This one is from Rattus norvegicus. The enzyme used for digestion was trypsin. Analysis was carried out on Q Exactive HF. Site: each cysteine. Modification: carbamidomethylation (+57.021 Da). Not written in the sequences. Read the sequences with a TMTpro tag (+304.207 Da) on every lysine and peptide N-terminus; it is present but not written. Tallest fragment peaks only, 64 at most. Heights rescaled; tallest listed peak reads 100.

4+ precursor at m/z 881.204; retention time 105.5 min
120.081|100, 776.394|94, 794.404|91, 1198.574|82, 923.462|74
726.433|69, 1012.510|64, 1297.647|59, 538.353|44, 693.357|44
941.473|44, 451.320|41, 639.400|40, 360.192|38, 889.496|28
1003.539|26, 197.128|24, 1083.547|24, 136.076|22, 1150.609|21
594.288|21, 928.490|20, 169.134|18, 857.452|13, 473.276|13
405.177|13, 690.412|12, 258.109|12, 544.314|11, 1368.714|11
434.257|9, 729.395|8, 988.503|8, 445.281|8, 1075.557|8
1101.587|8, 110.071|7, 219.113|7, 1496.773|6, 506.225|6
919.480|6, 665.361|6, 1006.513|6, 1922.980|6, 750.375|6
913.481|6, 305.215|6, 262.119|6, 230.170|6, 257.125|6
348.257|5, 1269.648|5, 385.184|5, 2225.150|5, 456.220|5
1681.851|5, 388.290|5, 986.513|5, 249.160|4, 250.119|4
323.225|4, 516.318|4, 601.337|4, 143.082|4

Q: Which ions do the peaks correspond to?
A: 120.081 immonium F | 776.394 b4-H2O+ | 794.404 b4+ | 1198.574 b8+ | 923.462 b5-H2O+ | 726.433 y4+ | 1012.510 b6+ | 1297.647 b9+ | 538.353 y2+ | 693.357 b3+ | 941.473 b5+ | 451.320 y1+ | 639.400 y3+ | 360.192 PVY internal | 889.496 y5+ | 1003.539 y6+ | 197.128 VP internal | 1083.547 b7+ | 136.076 immonium Y | 1150.609 y7+ | 594.288 b2+ | 169.134 VP-CO internal | 473.276 PVYI internal | 405.177 FAAD internal | 258.109 AAD internal | 544.314 PVYIA internal | 1368.714 y9+ | 434.257 b1+ | 219.113 FA internal | 1496.773 y10+ | 665.361 a3+ | 1006.513 y15-NH3++ | 913.481 a5+ | 305.215 whole tag | 262.119 FN internal | 257.125 QQ internal | 1269.648 a9+ | 385.184 AGQQ internal | 1681.851 y12+ | 986.513 y6-NH3+ | 601.337 PVYIAG internal | 143.082 AA internal

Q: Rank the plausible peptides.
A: ECVTFAADVPVYIAGQQAFFNYSTSK (high)

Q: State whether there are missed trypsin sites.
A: There are none.

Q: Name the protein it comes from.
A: Heterogeneous nuclear ribonucleoprotein L-like (Hnrnpll, A0ABK0M262), residues 175 to 200; the same sequence is also encoded elsewhere (other genes: 1).

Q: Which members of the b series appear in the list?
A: b1, b2, b3, b4, b5, b6, b7, b8 and b9.